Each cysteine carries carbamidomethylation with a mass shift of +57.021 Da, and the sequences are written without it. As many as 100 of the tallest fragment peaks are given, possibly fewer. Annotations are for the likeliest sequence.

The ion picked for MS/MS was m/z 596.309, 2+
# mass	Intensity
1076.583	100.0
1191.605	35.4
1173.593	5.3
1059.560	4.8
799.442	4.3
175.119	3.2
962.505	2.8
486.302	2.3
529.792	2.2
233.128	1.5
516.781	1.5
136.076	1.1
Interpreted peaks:
* 175.119 = y1 +R
* 486.302 = y4 +PLT
* 1076.583 = y9
* 799.442 = y7-NH3
* 962.505 = y8-NH3
* 1059.560 = y9-NH3
* 529.792 = y9-H2O 2+
* 1191.605 = prec
* 136.076 = imm. Y
First choice: DPYSSRPLTR 90%
Molecular formula: C51H82N16O17; Calculated mass: 1190.6044 Da; Explained intensity: 95%; Backbone bonds with an ion: 3 of 9; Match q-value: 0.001

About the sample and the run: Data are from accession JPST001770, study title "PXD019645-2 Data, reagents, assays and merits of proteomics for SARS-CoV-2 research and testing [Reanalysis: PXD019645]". The digesting enzyme was trypsin. Measurements were performed with Orbitrap Fusion Lumos as the instrument.